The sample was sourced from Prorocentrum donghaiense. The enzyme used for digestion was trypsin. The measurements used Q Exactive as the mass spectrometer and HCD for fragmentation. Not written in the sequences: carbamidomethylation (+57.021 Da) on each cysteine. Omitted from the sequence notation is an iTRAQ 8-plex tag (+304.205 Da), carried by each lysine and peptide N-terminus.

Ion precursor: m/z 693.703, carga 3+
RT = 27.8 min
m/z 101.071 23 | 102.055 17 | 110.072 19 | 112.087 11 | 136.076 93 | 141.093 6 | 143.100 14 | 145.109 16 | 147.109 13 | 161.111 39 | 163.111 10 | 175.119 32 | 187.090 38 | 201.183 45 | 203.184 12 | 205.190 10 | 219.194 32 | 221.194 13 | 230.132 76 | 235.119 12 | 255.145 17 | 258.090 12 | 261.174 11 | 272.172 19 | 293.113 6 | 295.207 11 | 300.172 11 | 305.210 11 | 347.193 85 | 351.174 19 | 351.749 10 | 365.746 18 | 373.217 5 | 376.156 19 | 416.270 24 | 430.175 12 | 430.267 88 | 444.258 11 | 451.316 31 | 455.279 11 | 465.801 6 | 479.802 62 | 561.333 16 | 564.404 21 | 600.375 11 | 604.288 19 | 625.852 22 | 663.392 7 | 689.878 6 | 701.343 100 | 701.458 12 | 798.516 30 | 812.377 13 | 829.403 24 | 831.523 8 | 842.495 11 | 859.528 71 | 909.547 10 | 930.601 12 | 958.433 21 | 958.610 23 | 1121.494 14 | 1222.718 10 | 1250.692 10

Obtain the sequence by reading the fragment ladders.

The precursor ion (m/z 693.703, charge 3+) has a neutral mass of 2078.087 Da.

y-ion ladder, read starting at the C-terminus, from H2O plus a proton (19.018):
y1 175.119: +156.101 = R
y2 272.172: +97.053 = P
y3 373.217: +101.045 = T
y4 444.258: +71.041 = A
y5 604.288: +160.030 = C(+57.02)
y6 701.343: +97.055 = P
y7 829.403: +128.060 = Q
y8 958.433: +129.030 = E
y9 1121.494: +163.061 = Y
Subtracting the last y ion from MH+: 957.60 = an unread stretch

b-ion series, N-terminus onward, starting at 1.007 (a proton):
b? 859.528: +858.521 = an unread stretch
b? 958.610: +99.082 = V

Result: [858.521]VYEQPCATPR, incomplete where a mass is shown.

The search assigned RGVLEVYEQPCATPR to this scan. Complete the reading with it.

Gap 858.521 -> [iTRAQ8plex]-RGVLE (858.523)
Total: 2078.089 Da calculated, 2078.087 Da from the precursor.

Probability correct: 0.99
Peak assignments:
y1 +R	175.12
y2 +P	272.17
y3 +T	373.22
y4 +A	444.26
y5 +C	604.29
y6 +P	701.34
y6^2	351.17
y7 +Q	829.40
y8 +E	958.43
y9 +Y	1121.49
b4^2	365.75
b5 +E	859.53
b5^2	430.27
b6 +V	958.61
b6^2	479.80
b7^2 +Y	561.33
b8 +E	1250.69
b8^2	625.85
b9^2 +Q	689.88
y2-NH3	255.15
y7-NH3	812.38
b3-NH3	600.38
b5-NH3	842.50
a6	930.60
internal PC	258.09
internal YE	293.11
internal PCAT	430.18
Q immonium	101.07
E immonium	102.06
R-NH3 immonium	112.09
Y immonium	136.08
intact tag	305.21